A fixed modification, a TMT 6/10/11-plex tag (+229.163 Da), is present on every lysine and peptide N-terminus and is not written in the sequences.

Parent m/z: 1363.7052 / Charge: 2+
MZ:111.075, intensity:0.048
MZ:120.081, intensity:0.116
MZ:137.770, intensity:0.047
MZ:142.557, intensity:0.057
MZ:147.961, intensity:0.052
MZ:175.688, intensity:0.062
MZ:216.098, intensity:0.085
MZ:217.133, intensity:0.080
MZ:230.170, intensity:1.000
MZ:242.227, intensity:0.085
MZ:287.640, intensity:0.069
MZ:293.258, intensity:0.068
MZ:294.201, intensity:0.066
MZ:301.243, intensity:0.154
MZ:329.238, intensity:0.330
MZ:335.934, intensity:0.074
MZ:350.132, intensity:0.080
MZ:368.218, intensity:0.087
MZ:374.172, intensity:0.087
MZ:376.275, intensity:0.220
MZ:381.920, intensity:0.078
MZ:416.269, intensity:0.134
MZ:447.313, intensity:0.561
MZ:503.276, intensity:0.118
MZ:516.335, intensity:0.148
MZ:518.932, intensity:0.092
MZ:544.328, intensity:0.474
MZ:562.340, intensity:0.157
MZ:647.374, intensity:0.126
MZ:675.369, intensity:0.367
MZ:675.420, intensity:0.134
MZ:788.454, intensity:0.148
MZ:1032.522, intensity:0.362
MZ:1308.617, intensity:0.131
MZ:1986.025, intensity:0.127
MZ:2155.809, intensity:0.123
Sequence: VSQMIEDFEPFEGEALLDAK, very strong, 99%
Modified residues: only the fixed ones
Formula: C117[13C]8H194N24[15N]2O39S
Precursor mass error: +1.2 ppm
Intensity explained: 75%
Bonds covered: 10 of 19
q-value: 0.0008
Precursor neutral mass: 2725.396 Da
Peak assignments: tag ion at 230.17, y2+ at 447.31, b3+ at 544.33, b4+ at 675.37, b7+ at 1032.52, b1+ at 329.24, y1+ at 376.28, y3+ at 562.34, a1+ at 301.24, a3+ at 516.34, b5+ at 788.45, y4+ at 675.42, b2+ at 416.27, a4+ at 647.37, imm(F) at 120.08, int(MIE) at 374.17, int(SQ) at 216.10

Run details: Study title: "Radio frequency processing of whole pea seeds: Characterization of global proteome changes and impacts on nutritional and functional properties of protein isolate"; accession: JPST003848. Organism(s): Lathyrus oleraceus subsp. oleraceus. Experimental condition: material: seed protein isolate. The digestion used trypsin. The spectra come from Q Exactive, and fragmentation was by HCD.